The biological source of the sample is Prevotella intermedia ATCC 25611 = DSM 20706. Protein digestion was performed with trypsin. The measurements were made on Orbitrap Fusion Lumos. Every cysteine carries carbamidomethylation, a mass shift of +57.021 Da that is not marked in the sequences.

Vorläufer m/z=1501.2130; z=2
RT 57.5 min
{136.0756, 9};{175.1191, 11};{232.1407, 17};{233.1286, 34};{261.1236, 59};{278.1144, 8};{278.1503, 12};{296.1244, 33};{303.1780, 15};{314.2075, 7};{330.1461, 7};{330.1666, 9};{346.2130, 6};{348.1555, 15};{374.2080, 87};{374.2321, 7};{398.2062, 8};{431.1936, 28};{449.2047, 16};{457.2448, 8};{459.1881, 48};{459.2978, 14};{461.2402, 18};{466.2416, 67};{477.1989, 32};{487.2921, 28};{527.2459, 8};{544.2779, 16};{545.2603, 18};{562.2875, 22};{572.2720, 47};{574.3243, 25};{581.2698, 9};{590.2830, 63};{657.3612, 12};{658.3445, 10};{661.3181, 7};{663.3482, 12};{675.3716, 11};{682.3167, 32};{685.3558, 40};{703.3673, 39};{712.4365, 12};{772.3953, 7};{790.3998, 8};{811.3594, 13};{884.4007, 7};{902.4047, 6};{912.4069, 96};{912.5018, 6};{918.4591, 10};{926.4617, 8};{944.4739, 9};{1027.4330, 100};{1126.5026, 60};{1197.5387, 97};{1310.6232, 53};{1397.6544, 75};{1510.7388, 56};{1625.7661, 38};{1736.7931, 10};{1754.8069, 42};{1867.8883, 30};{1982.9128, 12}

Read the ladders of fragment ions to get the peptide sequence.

Converting the precursor at m/z 1501.2130 (2+) to neutral mass gives 3000.411 Da.

y series, reading in from the C-terminus, initial value water plus a proton (19.018):
y1 175.1191: +156.1013 = R
y2 232.1407: +57.0216 = G
y3 303.1780: +71.0373 = A
y4 466.2416: +163.0636 = Y
y5 581.2698: +115.0282 = D
y6 682.3167: +101.0469 = T
y7 811.3594: +129.0427 = E
y8 912.4069: +101.0475 = T
y9 1027.4330: +115.0261 = D
y10 1126.5026: +99.0696 = V
y11 1197.5387: +71.0361 = A
y12 1310.6232: +113.0845 = L/I
y13 1397.6544: +87.0312 = S
y14 1510.7388: +113.0844 = L/I
y15 1625.7661: +115.0273 = D
y16 1754.8069: +129.0408 = E
y17 1867.8883: +113.0814 = L/I
y18 1982.9128: +115.0245 = D
The whole peptide (MH+) lies 1018.51 above the last y ion, matching a gap (residues unknown)

b series, N-terminal end first, starting from the mass of a proton (1.007):
b? 477.1989: +476.1916 = a gap (residues unknown)
b? 590.2830: +113.0841 = L/I
b? 703.3673: +113.0843 = L/I
b? 790.3998: +87.0325 = S

The complement of y 1982.9128 lies 229.11 from b 790.3998: tentatively Q + T, order unknown

The steps fix <gap 476.1916>LLS<gap 229.11>DLEDLSLAVDTETDYAGR, where a mass stands for residues that they leave open. Any L could be I.

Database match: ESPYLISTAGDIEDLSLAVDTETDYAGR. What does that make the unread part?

ESPY weighs 476.191, for the gap of 476.1916.
TAG weighs 229.106, for the gap of 229.11.
Its calculated mass is 3000.409 Da, and the precursor gives 3000.411.

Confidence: 99%
Peak identities:
immonium Y	136.0756
y1+	175.1191
y2+	232.1407
internal PY-CO	233.1286
internal PY	261.1236
b3-H2O+	296.1244
y3+	303.1780
internal LIS	314.2075
internal SPY-H2O	330.1461
internal SPY	348.1555
internal PYL	374.2080
a4+	449.2047
b4-H2O+	459.1881
internal SPYL	461.2402
y4+	466.2416
b4+	477.1989
internal PYLI	487.2921
a5+	562.2875
b5-H2O+	572.2720
internal PYLIS	574.3243
y5+	581.2698
b5+	590.2830
a6+	675.3716
y6+	682.3167
b6-H2O+	685.3558
b6+	703.3673
b7-H2O+	772.3953
b7+	790.3998
y7+	811.3594
y8+	912.4069
b9-H2O+	944.4739
y9+	1027.4330
y10+	1126.5026
y11+	1197.5387
y12+	1310.6232
y13+	1397.6544
y14+	1510.7388
y15+	1625.7661
y16-H2O+	1736.7931
y16+	1754.8069
y17+	1867.8883
y18+	1982.9128